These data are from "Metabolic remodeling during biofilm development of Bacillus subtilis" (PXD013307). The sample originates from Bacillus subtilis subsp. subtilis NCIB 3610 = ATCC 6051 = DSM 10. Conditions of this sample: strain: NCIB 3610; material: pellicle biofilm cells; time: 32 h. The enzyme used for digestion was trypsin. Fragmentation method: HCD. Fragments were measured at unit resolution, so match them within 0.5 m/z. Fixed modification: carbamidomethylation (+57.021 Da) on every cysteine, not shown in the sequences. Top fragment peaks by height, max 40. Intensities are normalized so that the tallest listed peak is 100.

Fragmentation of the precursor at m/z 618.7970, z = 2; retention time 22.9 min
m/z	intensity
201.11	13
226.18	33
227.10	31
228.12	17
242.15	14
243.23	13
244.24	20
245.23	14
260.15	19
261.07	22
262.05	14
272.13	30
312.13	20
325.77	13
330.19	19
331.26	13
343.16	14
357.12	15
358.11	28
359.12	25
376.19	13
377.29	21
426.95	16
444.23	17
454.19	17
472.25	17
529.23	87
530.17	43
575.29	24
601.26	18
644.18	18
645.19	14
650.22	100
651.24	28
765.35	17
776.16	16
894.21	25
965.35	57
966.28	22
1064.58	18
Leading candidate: QAYTADDISPR
Posterior probability: 85%
Other candidates: something unlisted - 15%
Chemical formula: C52H81N15O20 | Precursor mass error: +1.0 ppm | Share of listed intensity explained: 32% | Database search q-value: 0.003 | Protein match: Plipastatin synthase subunit B (ppsB, P39846) | Position in protein: 1998-2008 | Organism: Bacillus subtilis | Residues the ladder does not order: Q1-D6, P10-R11
Peak annotations: 272.13 (y2), 359.12 (y3), 454.19 (y4-H2O), 472.25 (y4), 650.22 (b6), 651.24 (b6 iso1), 765.35 (b7), 965.35 (b9), 966.28 (b9 iso1)